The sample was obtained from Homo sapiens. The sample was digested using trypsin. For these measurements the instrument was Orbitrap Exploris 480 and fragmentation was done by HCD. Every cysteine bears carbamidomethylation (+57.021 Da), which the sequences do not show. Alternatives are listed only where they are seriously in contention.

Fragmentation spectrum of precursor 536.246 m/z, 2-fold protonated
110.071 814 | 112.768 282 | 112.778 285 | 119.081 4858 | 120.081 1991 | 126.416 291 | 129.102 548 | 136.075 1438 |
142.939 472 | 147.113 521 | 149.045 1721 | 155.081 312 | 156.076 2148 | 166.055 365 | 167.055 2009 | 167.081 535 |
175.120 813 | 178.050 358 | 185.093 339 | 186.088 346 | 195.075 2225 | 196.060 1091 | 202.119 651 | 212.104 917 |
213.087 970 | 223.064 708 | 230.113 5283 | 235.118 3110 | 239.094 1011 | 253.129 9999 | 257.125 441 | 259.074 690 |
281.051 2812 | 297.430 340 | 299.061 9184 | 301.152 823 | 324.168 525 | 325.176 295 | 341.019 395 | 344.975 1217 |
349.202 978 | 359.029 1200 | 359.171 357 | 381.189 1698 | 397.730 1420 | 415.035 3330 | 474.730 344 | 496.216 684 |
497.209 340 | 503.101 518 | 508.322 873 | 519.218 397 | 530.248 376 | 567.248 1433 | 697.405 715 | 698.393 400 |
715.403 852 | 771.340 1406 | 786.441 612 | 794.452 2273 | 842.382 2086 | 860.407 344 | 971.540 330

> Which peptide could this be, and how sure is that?
1) TQAGFADGAPH, probability 0.99

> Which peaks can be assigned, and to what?
253.129,y2
230.113,b2
235.118,y2-H2O
156.076,y1
842.382,y9
120.081,immonium F
381.189,y4
567.248,y6
771.340,y8
213.087,b2-NH3
212.104,b2-H2O
301.152,b3
110.071,immonium H
496.216,y5
202.119,a2
324.168,y3
257.125,int. QAG

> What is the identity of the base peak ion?
The peak at m/z 253.129 is y2: the last 2 residues (PH), charge 1+.

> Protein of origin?
Laminin subunit alpha-5 (LAMA5, O15230), residues 3192 to 3202.